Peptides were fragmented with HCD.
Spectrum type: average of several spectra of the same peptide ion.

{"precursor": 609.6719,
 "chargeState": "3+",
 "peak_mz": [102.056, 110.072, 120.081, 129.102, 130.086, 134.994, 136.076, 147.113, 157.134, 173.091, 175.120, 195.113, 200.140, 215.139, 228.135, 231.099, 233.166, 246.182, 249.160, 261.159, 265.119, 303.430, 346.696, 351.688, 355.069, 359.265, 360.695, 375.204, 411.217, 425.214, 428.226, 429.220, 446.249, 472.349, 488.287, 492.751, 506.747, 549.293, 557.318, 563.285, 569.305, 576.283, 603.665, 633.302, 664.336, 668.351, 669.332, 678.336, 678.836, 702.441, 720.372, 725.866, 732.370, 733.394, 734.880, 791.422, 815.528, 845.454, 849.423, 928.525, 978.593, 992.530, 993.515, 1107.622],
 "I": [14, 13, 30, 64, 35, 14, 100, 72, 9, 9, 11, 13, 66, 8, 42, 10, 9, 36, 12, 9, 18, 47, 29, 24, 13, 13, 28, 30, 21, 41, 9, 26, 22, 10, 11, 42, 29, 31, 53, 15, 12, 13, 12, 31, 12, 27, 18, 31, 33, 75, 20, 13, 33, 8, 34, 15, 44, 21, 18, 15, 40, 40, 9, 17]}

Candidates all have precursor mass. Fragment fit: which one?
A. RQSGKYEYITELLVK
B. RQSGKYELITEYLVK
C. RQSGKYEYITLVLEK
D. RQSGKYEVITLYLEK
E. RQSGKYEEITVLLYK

RQSGKYEYITELLVK, choice A. The matched b and y ions number 19 for A, 13 for B, 13 for C, 9 for D and 9 for E.

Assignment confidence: 99%
Assigned peaks:
- immonium E, 102.056
- y1-H2O, 129.102
- y1-NH3, 130.086
- immonium Y, 136.076
- y1, 147.113
- internal IT, 215.139
- internal TE, 231.099
- y2, 246.182
- b6-H2O^2+, 351.688
- y3, 359.265
- b6^2+, 360.695
- b4-H2O, 411.217
- b7^2+, 425.214
- b4, 429.220
- y4, 472.349
- b8^2+, 506.747
- b5, 557.318
- b9^2+, 563.285
- parent-H2O^3+, 603.665
- b11-H2O^2+, 669.332
- b11^2+, 678.336
- b11^2+ isotope, 678.836
- y6, 702.441
- b6, 720.372
- b12-H2O^2+, 725.866
- b12^2+, 734.880
- b13^2+, 791.422
- y7, 815.528
- b7, 849.423
- y8, 978.593
- y9, 1107.622